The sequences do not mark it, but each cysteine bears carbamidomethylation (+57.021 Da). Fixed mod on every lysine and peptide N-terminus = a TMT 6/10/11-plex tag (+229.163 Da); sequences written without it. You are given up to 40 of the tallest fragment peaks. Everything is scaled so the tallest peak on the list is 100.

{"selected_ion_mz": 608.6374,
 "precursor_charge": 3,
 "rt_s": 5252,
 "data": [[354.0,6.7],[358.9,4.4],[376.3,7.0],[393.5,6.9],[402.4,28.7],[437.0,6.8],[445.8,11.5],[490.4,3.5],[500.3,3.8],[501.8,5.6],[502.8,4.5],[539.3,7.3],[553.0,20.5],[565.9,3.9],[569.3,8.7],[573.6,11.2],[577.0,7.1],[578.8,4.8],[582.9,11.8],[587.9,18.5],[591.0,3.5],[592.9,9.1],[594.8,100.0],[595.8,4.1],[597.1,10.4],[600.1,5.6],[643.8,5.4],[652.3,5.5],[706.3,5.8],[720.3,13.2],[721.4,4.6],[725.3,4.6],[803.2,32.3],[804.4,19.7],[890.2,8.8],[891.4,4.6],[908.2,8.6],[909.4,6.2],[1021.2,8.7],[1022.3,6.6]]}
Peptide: FLN[Deamidated]DTSLPHSCFR - strong
Mods: deamidation on N3; Chemical formula: C78[13C]4H123N20[15N]O24S; Calculated mass: 1822.8875 Da; Error: +1.6 ppm; Matched intensity: 40%; Cleavages seen: 6 of 12; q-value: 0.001; Taxon: Homo sapiens; Measured neutral mass: 1822.890 Da
Peak labels: y6+ 803.2, y6++ 402.4, y9++ 553.0, y6+ 13C 804.4, b4+ 720.3, b6-H2O++ or y11+++ 445.8, b7+ 1021.2, y4+ 569.3, b6+ 908.2, b7+ 13C 1022.3, b6+ 13C 909.4, y5+ 706.3, b4+ 13C 721.4, b2+ 490.4

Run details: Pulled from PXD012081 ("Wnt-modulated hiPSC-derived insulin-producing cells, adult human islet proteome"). The material is from Homo sapiens. The peptides come from proteins digested with trypsin. Mass spectrometer Orbitrap Fusion, fragmentation CID. MS2 resolution: low (0.5 m/z tolerance).